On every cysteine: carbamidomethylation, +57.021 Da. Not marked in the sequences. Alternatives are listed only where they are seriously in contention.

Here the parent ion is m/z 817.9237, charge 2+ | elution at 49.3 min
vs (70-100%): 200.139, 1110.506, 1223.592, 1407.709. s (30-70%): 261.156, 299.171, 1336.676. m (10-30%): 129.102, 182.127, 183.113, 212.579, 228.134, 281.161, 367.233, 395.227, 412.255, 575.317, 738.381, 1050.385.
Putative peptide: QVALLEQDYAKDNK
Probability: 99%
Chemical formula: C71H115N19O25 | Monoisotopic mass: 1633.8312 Da | Bonds covered: 7 of 13 | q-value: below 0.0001 | Protein match: Translation elongation factor Ts (tsf, A0ACD4B1G6) | Location: 238-251 | Neutral mass: 1633.833 Da
Fragment annotation: 129.102 y1-H2O | 200.139 a2 | 228.134 b2 | 261.156 y2 | 281.161 b3-H2O | 299.171 b3 | 395.227 b4-NH3 | 412.255 b4 | 575.317 y5 | 738.381 y6 | 1110.506 y9 | 1223.592 y10 | 1336.676 y11 | 1407.709 y12

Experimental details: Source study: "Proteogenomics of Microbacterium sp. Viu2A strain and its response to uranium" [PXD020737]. The sample was taken from Microbacterium sp. Shotgun proteomics of the bacterium Microbacterium sp. Viu2A exposed to 10 µM uranyl nitrate versus an unexposed control. Cells were sampled 30 min, 4 h and 24 h after exposure, and proteins were identified against a database derived from the strain's complete genome. Sample details: strain: Viu2A. The digest was prepared with trypsin. The peptides were measured on Q Exactive HF.